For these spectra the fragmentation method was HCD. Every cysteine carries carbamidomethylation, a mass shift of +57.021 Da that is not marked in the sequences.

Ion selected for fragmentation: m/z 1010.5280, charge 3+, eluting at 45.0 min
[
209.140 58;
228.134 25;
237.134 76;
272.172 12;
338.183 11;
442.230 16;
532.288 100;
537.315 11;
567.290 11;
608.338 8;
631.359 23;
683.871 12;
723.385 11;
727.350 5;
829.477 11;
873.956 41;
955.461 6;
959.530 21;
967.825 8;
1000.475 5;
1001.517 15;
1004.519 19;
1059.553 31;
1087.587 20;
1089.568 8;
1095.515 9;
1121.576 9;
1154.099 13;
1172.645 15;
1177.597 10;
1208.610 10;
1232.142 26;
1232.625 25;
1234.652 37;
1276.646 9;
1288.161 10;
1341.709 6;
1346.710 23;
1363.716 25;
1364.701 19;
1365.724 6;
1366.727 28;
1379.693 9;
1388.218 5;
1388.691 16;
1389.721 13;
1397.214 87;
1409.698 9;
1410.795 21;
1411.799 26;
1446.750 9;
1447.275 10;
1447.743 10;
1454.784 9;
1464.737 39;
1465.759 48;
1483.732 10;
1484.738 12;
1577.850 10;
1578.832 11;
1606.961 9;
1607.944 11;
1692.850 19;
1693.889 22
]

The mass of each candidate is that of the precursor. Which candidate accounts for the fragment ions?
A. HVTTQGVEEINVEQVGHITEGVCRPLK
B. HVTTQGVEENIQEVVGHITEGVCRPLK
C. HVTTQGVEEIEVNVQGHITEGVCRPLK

Select B (HVTTQGVEENIQEVVGHITEGVCRPLK).

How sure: very likely
Assignments:
a2: 209.140
int. NI: 228.134
b2: 237.134
b3: 338.183
b5: 567.290
y12++: 683.871
b7: 723.385
y7: 829.477
y17-NH3++: 959.530
p-H2O+++: 1004.519
y9: 1059.553
y19++: 1089.568
b10: 1095.515
y20++: 1154.099
y10: 1172.645
b11: 1208.610
y22++: 1232.142
y24++: 1346.710
y12: 1366.727
y25-H2O++: 1388.218
y25-NH3++: 1388.691
y25++: 1397.214
y26++: 1446.750
y15: 1693.889